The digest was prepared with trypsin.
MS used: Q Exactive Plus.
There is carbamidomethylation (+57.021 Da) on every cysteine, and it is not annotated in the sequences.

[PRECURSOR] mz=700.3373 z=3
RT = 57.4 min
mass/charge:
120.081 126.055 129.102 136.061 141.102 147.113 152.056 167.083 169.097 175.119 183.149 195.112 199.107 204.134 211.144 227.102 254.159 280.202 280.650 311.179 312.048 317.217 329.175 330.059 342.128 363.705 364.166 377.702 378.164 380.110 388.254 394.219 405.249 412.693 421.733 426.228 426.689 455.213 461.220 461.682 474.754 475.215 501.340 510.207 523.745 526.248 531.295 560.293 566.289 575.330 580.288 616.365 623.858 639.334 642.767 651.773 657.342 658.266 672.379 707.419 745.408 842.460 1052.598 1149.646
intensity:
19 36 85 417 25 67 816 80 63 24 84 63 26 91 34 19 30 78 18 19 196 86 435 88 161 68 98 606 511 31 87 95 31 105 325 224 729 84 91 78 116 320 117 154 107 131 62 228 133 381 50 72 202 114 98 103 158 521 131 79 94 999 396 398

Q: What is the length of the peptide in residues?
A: It has 19 residues.

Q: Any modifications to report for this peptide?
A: Modified: yes (phosphorylation on T4 and phosphorylation on S6).

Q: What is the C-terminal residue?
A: Lysine, written K.

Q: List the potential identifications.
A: GPRT[Phospho]PS[Phospho]PPPPIPEDIALGK
How sure: very strong

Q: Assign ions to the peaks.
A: y1-18 at 129.102, y1 at 147.113, internal PI-28 at 183.149, internal PP at 195.112, internal PE-28 at 199.107, y2 at 204.134, internal PI at 211.144, internal PE at 227.102, internal PR at 254.159, b3 at 311.179, y3 at 317.217, internal PED at 342.128, b7-98^2 at 378.164, y4 at 388.254, b4-98 at 394.219, internal PPPI at 405.249, y8^2 at 421.733, b8-98^2 at 426.689, internal IPED at 455.213, b9-98^2 at 475.215, y5 at 501.340, b10-98^2 at 523.745, internal PEDIA at 526.248, y11^2 at 575.330, b11-98^2 at 580.288, y6 at 616.365, y12^2 at 623.858, internal PEDIAL at 639.334, b6-98 at 658.266, y13^2 at 672.379, y7 at 745.408, y8 at 842.460, y10 at 1052.598, y11 at 1149.646